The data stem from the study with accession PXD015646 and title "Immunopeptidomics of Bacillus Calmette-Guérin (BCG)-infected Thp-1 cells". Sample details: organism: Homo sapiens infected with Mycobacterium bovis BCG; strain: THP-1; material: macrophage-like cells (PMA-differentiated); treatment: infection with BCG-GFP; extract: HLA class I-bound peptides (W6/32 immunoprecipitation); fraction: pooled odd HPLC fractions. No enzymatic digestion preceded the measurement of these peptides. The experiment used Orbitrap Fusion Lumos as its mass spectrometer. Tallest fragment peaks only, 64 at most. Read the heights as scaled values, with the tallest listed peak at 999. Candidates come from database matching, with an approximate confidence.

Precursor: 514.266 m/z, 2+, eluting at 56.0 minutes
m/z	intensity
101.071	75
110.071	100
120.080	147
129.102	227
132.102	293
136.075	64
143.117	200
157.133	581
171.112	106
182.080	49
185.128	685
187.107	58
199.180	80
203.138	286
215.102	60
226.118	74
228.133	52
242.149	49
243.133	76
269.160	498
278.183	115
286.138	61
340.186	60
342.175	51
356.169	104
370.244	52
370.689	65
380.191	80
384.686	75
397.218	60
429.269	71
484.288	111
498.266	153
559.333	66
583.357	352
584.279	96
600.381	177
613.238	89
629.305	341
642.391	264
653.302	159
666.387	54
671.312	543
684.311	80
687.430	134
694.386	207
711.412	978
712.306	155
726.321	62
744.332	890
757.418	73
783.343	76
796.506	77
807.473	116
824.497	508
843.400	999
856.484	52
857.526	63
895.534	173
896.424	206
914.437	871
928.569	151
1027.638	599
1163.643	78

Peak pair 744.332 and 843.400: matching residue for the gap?
The distance between the peaks is 99.068, which fits the residue mass of valine (V), 99.068.

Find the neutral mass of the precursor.
M = (m/z − 1.00728) × 2 = 1026.517 Da.

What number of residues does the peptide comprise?
The peptide has 9 residues.

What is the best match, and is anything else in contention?
IAVDMTQHL - 99%

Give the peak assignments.
101.07 → imm Q
110.07 → imm H
132.10 → y1
143.12 → int. AV-CO
157.13 → a2
171.11 → int. AV
185.13 → b2
187.11 → int. VD-CO
215.10 → int. VD
269.16 → y2
286.14 → int. AVD
380.19 → y3-NH3
397.22 → y3
498.27 → y4
629.31 → y5
726.32 → y6-H2O
744.33 → y6
843.40 → y7
896.42 → b8
914.44 → y8